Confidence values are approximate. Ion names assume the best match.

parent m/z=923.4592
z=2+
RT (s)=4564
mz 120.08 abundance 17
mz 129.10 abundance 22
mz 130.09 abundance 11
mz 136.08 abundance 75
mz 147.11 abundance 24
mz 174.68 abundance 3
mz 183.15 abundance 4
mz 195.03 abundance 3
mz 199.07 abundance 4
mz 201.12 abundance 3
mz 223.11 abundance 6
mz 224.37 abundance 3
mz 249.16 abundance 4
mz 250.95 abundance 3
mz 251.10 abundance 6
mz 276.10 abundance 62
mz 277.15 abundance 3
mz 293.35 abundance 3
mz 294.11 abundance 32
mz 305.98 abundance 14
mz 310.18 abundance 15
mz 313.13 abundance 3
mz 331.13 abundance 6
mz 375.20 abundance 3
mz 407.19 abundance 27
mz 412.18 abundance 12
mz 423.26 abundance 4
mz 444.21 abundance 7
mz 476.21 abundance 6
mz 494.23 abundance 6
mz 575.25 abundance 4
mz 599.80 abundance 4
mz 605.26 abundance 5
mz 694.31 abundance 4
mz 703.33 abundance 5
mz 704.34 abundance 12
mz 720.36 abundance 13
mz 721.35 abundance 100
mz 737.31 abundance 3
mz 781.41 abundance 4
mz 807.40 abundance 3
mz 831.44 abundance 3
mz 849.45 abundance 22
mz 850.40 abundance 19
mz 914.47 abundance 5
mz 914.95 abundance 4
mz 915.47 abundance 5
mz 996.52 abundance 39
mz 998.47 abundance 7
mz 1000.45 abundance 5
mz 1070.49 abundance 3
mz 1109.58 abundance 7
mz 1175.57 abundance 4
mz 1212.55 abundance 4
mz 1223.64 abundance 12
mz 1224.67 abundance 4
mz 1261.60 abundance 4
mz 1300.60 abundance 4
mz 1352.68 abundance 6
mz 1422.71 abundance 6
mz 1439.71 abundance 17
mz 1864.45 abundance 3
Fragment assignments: {"y1 +K": 147.11, "y2 +Y": 310.18, "y6": 721.35, "y7 +K": 849.45, "y8 +F": 996.52, "y10 +NI": 1223.64, "y11 +E": 1352.68, "y12 +S": 1439.71, "y12(2+)": 720.36, "b2 +(carb)-SY": 294.11, "b3 +L": 407.19, "b4 +S": 494.23, "b6 +EN": 737.31, "b7 +I": 850.40, "b12(2+)": 704.34, "y1-18": 129.10, "y1-17": 130.09, "y7-18": 831.44, "y12-17": 1422.71, "b2-18": 276.10, "b4-18": 476.21, "b5-18": 605.26, "parent-17(2+)": 914.95, "int. LS": 201.12, "int. SEN": 331.13, "int. NIF": 375.20, "int. PANE": 412.18, "int. LSEN": 444.21, "F immonium": 120.08, "Y immonium": 136.08}
Peptide call: (carb)-SYLSENIFKPANEYK
How sure: 90%
Alternatives: n/a
Precursor mass error: +5.1 ppm | Share of listed intensity explained: 81% | Bond coverage: 11 of 14 | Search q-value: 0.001 | Protein match: Peptidase, M1 family (CD630_36520, Q181Q6) | Location: 385-399 | Taxon: Clostridioides difficile | Residues whose order the peaks leave open: S1-Y2, P10-N12

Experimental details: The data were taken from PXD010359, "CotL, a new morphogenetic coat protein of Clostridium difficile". The sample under study is from Clostridioides difficile 630. Sample details: strain: 630; material: spores; extract: total spore proteins, urea 8 M. Cleavage enzyme: trypsin. Spectra were acquired by HCD fragmentation; the instrument was Q Exactive HF.